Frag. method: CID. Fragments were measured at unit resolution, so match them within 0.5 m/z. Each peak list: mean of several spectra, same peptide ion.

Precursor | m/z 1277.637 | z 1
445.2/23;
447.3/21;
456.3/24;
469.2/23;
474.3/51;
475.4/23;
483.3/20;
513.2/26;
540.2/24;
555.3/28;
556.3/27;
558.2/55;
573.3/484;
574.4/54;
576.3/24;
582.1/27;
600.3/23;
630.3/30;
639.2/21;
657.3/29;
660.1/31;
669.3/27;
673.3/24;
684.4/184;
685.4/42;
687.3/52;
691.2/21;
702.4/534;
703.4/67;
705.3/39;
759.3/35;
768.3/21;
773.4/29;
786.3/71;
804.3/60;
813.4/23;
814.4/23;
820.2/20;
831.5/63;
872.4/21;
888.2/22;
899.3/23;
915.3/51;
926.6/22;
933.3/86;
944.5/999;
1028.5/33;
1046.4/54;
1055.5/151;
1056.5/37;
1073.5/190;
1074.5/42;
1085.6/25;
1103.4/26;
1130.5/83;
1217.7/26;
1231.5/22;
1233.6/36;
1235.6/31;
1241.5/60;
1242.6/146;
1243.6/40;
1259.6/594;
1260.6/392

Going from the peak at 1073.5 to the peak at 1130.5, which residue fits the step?
The peaks are 57.0 apart, matching glycine (G) with residue mass 57.0.

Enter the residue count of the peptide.
Peptide length = 11 residues.

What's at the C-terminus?
Arginine, symbol R.

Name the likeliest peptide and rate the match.
FGEIEEVELGR 0.99

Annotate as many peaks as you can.
mz,ion
573.3,y5
574.4,y5 iso1
684.4,y6-H2O
685.4,y6-H2O iso1
702.4,y6
703.4,y6 iso1
933.3,b8
944.5,y8
1055.5,y9-H2O
1056.5,y9-H2O iso1
1073.5,y9
1074.5,y9 iso1
1130.5,y10
1259.6,precursor-H2O

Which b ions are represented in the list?
b8.

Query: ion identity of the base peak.
m/z 944.5 = y8; the last 8 residues (IEEVELGR), charge 1+.

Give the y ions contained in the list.
y5, y6, y8, y9 and y10.

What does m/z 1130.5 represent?
You are looking at y10 at m/z 1130.5, which corresponds to the last 10 residues (GEIEEVELGR), charge 1+.